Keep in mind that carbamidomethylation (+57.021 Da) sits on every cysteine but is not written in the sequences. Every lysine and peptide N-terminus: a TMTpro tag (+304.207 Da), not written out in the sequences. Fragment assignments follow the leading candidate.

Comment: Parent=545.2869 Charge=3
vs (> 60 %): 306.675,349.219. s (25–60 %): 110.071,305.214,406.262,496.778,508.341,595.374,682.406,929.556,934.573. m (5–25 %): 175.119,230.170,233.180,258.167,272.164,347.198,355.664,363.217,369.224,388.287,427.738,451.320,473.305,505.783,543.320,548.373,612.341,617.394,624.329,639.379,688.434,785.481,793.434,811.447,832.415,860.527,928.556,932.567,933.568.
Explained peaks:
110.071  Imm-H
272.164  b2^2+
305.214  whole tag
306.675  b3-H3PO4^2+
355.664  b3^2+
363.217  b4-H3PO4^2+
406.262  b1
427.738  b5-H3PO4^2+
451.320  y1
508.341  y2
543.320  b2
595.374  y3
612.341  b3-H3PO4
682.406  y4
793.434  y5-H2O
811.447  y5
Shortlist:
1) THS(ph)IESSGK (confidence 0.99)
Modifications: phosphorylation on S3; Elemental formula: C54[13C]14H115N14[15N]4O25P; Monoisotopic mass: 1632.8369 Da; Error: +1.2 ppm; Matched intensity: 50%; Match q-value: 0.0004

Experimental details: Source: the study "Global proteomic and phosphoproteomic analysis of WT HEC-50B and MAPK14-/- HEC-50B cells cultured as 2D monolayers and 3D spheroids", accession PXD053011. This one is from Homo sapiens. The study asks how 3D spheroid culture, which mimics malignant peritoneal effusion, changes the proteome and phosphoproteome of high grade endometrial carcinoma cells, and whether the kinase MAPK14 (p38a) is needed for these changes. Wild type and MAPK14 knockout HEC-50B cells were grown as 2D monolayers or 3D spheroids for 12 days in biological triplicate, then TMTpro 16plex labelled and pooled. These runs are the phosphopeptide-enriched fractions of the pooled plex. Sample details: strain: HEC-50B; material: cells; time: 12 days culture; extract: phosphopeptides (Fe-NTA enrichment); mixed conditions: wild type and MAPK14 knockout, 2D monolayer and 3D spheroid; fraction: 2. Proteins were cut into peptides with trypsin. The peptide ions were fragmented by HCD; the mass spectrometer was Orbitrap Exploris 480.